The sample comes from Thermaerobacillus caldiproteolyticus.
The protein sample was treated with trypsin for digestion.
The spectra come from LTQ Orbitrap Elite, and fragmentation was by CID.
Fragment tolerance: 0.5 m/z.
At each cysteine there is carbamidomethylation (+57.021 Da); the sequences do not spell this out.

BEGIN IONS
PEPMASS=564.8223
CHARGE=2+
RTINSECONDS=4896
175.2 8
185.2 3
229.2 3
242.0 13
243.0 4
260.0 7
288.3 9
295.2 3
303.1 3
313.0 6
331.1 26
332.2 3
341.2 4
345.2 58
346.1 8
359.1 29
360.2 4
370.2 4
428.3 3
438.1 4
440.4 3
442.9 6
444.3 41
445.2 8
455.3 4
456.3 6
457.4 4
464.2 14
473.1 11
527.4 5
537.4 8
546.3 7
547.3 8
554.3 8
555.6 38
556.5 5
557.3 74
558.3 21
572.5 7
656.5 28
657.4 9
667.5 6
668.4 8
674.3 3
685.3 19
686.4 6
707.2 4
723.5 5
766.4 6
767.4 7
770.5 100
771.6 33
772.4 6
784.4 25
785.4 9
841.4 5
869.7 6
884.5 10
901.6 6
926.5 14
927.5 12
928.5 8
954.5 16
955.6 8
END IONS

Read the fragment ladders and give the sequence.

Precursor neutral mass is 1127.630 Da (m/z 564.8223, charge state 2+).

Series: y; read from: C-terminus; start: water plus a proton (19.018):
y1 175.2: +156.2 = R
y2 288.3: +113.1 = L/I
y3 345.2: +56.9 = G
y4 444.3: +99.1 = V
y5 557.3: +113.0 = L/I
y6 656.5: +99.2 = V
y7 770.5: +114.0 = N
y 926.5: +156.0 = a gap, perhaps R, or G + V
Last y ion to whole peptide (MH+): 202.1 = a gap, perhaps A + M, or D + S, or T + T

Reading from the N-terminal end, the b series starts at a proton (1.007):
b 260.0: +259.0 = a gap, perhaps C(+57.02) + V, or K/Q + M
b 359.1: +99.1 = V
b 473.1: +114.0 = N
b 685.3: +212.2 = a gap, perhaps D + P, or L/I + V
b 784.4: +99.1 = V
b 841.4: +57.0 = G
b 954.5: +113.1 = L/I
MH+ - H2O - last b ion: 156.1 = R

The complement of y 926.5 lies 56.9 from b 260.0: G

That gives {202.1}GVNVLVGLR; these steps do not settle the rest. L stands for leucine or isoleucine, which have the same mass.

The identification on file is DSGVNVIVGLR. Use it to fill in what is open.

202.1 Da is DS, whose residues add up to 202.059.
Its calculated mass is 1127.630 Da, and the precursor gives 1127.630.

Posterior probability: 99%
Interpreted peaks: 175.2 = y1 | 288.3 = y2 | 345.2 = y3 | 444.3 = y4 | 557.3 = y5 | 656.5 = y6 | 770.5 = y7 | 926.5 = y9 | 260.0 = b3 | 359.1 = b4 | 473.1 = b5 | 685.3 = b7 | 784.4 = b8 | 841.4 = b9 | 954.5 = b10 | 242.0 = b3-H2O | 341.2 = b4-H2O | 554.3 = b6-H2O | 766.4 = b8-H2O | 767.4 = b8-NH3 | 331.1 = a4 | 555.6 = precursor-H2O++ | 360.2 = b4 13C | 445.2 = y4 13C | 558.3 = y5 13C | 657.4 = y6 13C | 686.4 = b7 13C | 771.6 = y7 13C | 785.4 = b8 13C | 955.6 = b10 13C